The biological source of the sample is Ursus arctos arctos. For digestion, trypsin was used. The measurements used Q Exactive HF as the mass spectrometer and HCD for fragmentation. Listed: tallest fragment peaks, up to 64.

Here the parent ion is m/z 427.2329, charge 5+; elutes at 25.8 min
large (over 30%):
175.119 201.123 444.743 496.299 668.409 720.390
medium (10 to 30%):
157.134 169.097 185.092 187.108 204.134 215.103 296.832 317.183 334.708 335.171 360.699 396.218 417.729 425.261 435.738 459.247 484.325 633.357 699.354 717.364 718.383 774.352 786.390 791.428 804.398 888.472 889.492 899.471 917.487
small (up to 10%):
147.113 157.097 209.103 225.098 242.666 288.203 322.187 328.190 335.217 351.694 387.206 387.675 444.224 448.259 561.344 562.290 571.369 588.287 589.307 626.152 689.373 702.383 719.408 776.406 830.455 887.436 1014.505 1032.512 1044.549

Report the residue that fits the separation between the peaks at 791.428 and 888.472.
The residue matching the gap of 97.044 is proline (P), residue mass 97.053.

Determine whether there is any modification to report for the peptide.
None.

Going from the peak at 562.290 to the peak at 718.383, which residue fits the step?
A difference of 156.093 is observed; it matches arginine (R), residue mass 156.101.

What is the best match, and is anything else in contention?
VDLSFRPTQSLPASHAHLR (prob. 99%)

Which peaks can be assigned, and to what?
444.743 -> y8²⁺; 496.299 -> y4; 720.390 -> y6; 175.119 -> y1; 201.123 -> int. LS; 791.428 -> y7; 215.103 -> b2; 360.699 -> y6²⁺; 169.097 -> int. PA; 317.183 -> y5²⁺; 425.261 -> y3; 633.357 -> y5; 396.218 -> y7²⁺; 296.832 -> y8³⁺; 187.108 -> a2; 459.247 -> int. HAHL; 718.383 -> b6; 888.472 -> y8; 435.738 -> y8-H2O²⁺; 322.187 -> int. AHL; 288.203 -> y2; 209.103 -> int. HA; 225.098 -> int. SH; 562.290 -> b5; 351.694 -> y6-H2O²⁺; 702.383 -> y6-H2O; 328.190 -> b3; 1044.549 -> b9

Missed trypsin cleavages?
None.

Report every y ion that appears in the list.
y1, y2, y3, y4, y5, y6, y7 and y8.